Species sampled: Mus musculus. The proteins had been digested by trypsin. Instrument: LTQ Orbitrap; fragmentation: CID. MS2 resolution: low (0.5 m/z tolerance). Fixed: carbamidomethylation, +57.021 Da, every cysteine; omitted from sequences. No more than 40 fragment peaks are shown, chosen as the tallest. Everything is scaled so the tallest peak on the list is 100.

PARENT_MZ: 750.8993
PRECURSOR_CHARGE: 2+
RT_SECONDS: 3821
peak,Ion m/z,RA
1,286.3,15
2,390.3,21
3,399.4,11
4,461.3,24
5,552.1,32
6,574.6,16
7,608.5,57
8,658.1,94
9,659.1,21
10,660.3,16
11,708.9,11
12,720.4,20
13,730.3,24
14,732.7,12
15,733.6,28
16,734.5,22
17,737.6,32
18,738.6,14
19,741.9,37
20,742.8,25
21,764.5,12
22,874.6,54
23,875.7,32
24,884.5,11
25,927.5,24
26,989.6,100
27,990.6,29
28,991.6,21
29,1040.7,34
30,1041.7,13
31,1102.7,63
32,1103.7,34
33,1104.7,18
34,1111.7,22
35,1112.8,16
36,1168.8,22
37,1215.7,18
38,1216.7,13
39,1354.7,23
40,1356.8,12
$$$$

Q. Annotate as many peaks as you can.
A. {"y3 +GWK": 390.3, "y4 +A": 461.3, "y5 +I": 574.6, "y6 +Y": 737.6, "y7 +H": 874.6, "y8 +D": 989.6, "y9 +L": 1102.7, "y9²⁺": 552.1, "y10 +L": 1215.7, "y10²⁺": 608.5, "y11²⁺ +V": 658.1, "b3 +GEV": 286.3, "b4 +L": 399.4, "b7 +LDH": 764.5, "b8 +Y": 927.5, "b9 +I": 1040.7, "b10 +A": 1111.7, "b11 +G": 1168.8, "b12 +W": 1354.7, "y6-NH3": 720.4, "precursor-H2O²⁺": 741.9, "y6 iso1": 738.6, "y7 iso1": 875.7, "y8 iso1": 990.6, "b9 iso1": 1041.7, "y9 iso1": 1103.7, "b10 iso1": 1112.8, "y10 iso1": 1216.7}

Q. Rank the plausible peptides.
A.
#1 GEVLLDHYIAGWK - 0.99